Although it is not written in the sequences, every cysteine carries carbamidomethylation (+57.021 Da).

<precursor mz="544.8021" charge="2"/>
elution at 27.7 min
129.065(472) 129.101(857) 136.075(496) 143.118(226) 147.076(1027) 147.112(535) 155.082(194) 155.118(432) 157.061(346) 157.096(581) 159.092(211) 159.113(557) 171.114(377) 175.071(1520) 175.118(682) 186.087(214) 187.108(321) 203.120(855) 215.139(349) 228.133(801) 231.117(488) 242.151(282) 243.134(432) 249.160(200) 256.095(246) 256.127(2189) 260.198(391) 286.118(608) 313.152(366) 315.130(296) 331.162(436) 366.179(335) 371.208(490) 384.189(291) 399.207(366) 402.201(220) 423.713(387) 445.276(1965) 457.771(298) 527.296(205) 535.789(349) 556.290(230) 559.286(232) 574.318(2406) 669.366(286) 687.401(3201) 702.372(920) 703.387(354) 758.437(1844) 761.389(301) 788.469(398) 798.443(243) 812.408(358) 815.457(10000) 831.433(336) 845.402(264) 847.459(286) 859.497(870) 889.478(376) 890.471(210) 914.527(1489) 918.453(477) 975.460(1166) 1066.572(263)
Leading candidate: SSVGALEGQLK [0.90]
Modifications: none | Mass error: +2.1 ppm | Intensity explained: 72% | Bonds covered: 8 of 10 | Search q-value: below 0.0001 | Species: Homo sapiens | Termini: one end was not made by the enzyme | Order not shown by the fragments: G8-Q9
Peaks accounted for:
129.065(472) [int. GA] 129.101(857) [y1-H2O] 136.075(496) [?] 143.118(226) [?] 147.076(1027) [a2] 147.112(535) [y1] 155.082(194) [?] 155.118(432) [?] 157.061(346) [b2-H2O] 157.096(581) [int. VG] 159.092(211) [?] 159.113(557) [int. SV-CO] 171.114(377) [?] 175.071(1520) [b2] 175.118(682) [?] 186.087(214) [int. GQ] 187.108(321) [int. SV] 203.120(855) [?] 215.139(349) [int. LE-CO] 228.133(801) [int. VGA] 231.117(488) [?] 242.151(282) [int. QL] 243.134(432) [int. LE] 249.160(200) [?] 256.095(246) [?] 256.127(2189) [b3-H2O] 260.198(391) [y2] 286.118(608) [?] 313.152(366) [b4-H2O] 315.130(296) [int. EGQ] 331.162(436) [b4] 366.179(335) [?] 371.208(490) [y7-NH3++] 384.189(291) [b5-H2O] 399.207(366) [?] 402.201(220) [b5] 423.713(387) [?] 445.276(1965) [y4] 457.771(298) [y9++] 527.296(205) [?] 535.789(349) [p-H2O++] 556.290(230) [?] 559.286(232) [?] 574.318(2406) [y5] 669.366(286) [?] 687.401(3201) [y6] 702.372(920) [?] 703.387(354) [?] 758.437(1844) [y7] 761.389(301) [?] 788.469(398) [?] 798.443(243) [y8-NH3] 812.408(358) [?] 815.457(10000) [y8] 831.433(336) [?] 845.402(264) [?] 847.459(286) [?] 859.497(870) [?] 889.478(376) [?] 890.471(210) [?] 914.527(1489) [y9] 918.453(477) [?] 975.460(1166) [?] 1066.572(263) [?]

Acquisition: Sampled organism(s): Homo sapiens. Sample conditions: material: colon biopsy tissue; clinical group: severe ulcerative colitis; treatment: none (no infliximab history). Peptides were produced with trypsin as the protease. Measured on Orbitrap Exploris 480 (HCD).